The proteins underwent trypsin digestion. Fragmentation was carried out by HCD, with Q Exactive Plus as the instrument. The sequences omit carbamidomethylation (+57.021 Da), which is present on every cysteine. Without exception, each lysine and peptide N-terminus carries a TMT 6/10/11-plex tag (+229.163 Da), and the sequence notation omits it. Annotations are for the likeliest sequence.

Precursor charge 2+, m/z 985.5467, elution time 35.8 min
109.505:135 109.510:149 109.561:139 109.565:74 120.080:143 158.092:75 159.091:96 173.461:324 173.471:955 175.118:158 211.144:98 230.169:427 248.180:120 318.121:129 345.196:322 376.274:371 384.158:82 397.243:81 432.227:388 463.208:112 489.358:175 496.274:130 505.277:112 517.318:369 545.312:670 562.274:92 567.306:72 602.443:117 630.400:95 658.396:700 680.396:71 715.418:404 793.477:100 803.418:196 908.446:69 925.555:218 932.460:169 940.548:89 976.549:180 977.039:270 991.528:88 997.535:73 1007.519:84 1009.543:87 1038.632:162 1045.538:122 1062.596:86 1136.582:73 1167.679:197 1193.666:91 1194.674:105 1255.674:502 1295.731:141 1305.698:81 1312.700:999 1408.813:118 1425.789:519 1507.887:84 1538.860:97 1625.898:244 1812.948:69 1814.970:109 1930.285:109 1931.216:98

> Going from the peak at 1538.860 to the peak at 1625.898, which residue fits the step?
The residue matching the gap of 87.038 is serine (S), residue mass 87.032.

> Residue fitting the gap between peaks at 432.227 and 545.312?
The distance between the peaks is 113.085, which fits the residue mass of leucine or isoleucine (L/I), 113.084.

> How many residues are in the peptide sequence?
Its length is 15 residues.

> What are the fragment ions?
175.118: y1; 463.208: y3; 562.274: y4; 803.418: y6; 932.460: y7; 1045.538: y8; 1255.674: y10; 1312.700: y11; 1425.789: y12; 1538.860: y13; 1625.898: y14; 345.196: b1; 432.227: b2; 545.312: b3; 658.396: b4; 715.418: b5; 925.555: b7; 1038.632: b8; 1167.679: b9; 1295.731: b10; 1408.813: b11; 1507.887: b12; 158.092: y1-NH3; 318.121: y2-NH3; 517.318: a3; 630.400: a4; 976.549: prec-H2O(2+); 977.039: prec-NH3(2+); 211.144: int PL; 230.169: intact tag

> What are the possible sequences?
DSILGPLLEQIVQCR
Assignment confidence: 99%
Runners-up: none in contention